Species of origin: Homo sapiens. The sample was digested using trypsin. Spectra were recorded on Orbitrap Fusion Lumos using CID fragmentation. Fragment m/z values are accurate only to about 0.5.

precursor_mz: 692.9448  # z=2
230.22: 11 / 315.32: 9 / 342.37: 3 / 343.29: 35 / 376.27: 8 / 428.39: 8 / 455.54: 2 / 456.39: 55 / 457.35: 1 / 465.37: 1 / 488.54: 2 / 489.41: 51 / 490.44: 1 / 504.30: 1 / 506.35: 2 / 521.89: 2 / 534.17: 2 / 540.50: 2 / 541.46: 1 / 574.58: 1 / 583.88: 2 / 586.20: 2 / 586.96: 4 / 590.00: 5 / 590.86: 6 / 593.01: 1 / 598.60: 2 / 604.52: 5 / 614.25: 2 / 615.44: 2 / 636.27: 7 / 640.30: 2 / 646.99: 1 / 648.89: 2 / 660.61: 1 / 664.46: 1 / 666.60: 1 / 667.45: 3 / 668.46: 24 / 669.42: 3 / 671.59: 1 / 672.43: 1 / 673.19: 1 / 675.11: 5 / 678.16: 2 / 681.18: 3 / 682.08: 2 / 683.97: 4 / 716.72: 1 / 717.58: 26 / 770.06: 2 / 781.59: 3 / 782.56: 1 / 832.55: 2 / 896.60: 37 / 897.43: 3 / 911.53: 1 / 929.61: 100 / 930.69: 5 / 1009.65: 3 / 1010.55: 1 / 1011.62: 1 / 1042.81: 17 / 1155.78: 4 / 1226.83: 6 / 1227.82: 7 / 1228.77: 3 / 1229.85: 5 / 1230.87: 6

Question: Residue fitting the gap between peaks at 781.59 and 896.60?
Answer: Here the gap is 115.01, a match for aspartate (D) with its residue mass of 115.03.

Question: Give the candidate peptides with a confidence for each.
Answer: (tmt)-LIPDIDLK(tmt) 99%

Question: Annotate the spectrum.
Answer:
315.32,a(1)
343.29,b(1)
376.27,y(1)
428.39,a(2)
456.39,b(2)
457.35,b(2)+i
489.41,y(2)
490.44,y(2)+i
604.52,y(3)
668.46,b(4)
669.42,b(4)+i
683.97,p-H2O^2
717.58,y(4)
781.59,b(5)
782.56,b(5)+i
832.55,y(5)
896.60,b(6)
897.43,b(6)+i
929.61,y(6)
930.69,y(6)+i
1009.65,b(7)
1010.55,b(7)+i
1042.81,y(7)

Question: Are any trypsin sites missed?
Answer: No site was missed.